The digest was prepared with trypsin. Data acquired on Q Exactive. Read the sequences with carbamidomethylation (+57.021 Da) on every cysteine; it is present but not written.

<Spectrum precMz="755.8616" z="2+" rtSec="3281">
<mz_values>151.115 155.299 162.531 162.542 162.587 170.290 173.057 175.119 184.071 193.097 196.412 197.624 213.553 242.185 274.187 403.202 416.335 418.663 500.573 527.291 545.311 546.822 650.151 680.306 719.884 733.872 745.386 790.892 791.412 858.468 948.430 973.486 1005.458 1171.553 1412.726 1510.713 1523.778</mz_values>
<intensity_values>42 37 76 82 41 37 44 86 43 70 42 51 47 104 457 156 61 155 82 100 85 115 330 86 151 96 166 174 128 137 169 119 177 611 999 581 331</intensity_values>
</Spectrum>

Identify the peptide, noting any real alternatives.
LKS[+79.9663]EDLAEGVDVR
Certainty: very strong, 99%
Lower-ranked matches: none in contention

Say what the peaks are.
175.119 is y(1) +R, 274.187 is y(2) +V, 545.311 is y(5) +GVD, 745.386 is y(7) +AE, 858.468 is y(8) +L, 973.486 is y(9) +D, 242.185 is b(2) +LK, 527.291 is y(5)-H2O, 1171.553 is y(11)-H3PO4, 1510.713 is precursor